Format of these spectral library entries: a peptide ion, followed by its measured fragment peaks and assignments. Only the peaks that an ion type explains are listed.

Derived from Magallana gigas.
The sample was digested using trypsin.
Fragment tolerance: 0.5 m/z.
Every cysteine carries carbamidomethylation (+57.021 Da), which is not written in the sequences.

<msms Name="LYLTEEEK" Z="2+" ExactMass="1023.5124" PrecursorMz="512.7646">
<mz_values>249.23 277.23 390.33 391.34 405.31 491.32 503.93 534.28 635.32 636.32 730.43 748.39 911.50 912.51</mz_values>
<intensity_values>0.33 0.33 0.06 0.02 0.02 0.04 0.43 0.04 0.25 0.07 0.02 1.00 0.05 0.02</intensity_values>
<ion>"a2" "b2" "b3" "b3 M+1" "y3" "b4" "parent-H2O^2+" "y4" "y5" "y5 M+1" "y6-H2O" "y6" "y7" "y7 M+1"</ion>
</msms>
Match confidence: 99%

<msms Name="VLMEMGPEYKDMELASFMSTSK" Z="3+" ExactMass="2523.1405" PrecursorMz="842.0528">
<mz_values>553.42 647.60 700.37 738.06 771.63 777.55 787.40 788.49 858.45 913.16 961.17 971.50 972.51 1050.46 1051.92 1091.21 1095.74 1100.53 1156.81</mz_values>
<intensity_values>0.17 0.16 0.35 0.26 0.15 0.27 1.00 0.26 0.68 0.26 0.90 0.36 0.16 0.17 0.19 0.38 0.22 0.16 0.80</intensity_values>
<ion>"y5" "b11^2+" "y6" "y13^2+" "y20^3+" "b13^2+" "y7" "y7 M+1" "y8" "b16^2+" "y17^2+" "y9" "y9 M+1" "b9" "b18^2+" "y19^2+" "b19^2+" "y10" "y20^2+"</ion>
</msms>
Match confidence: 99%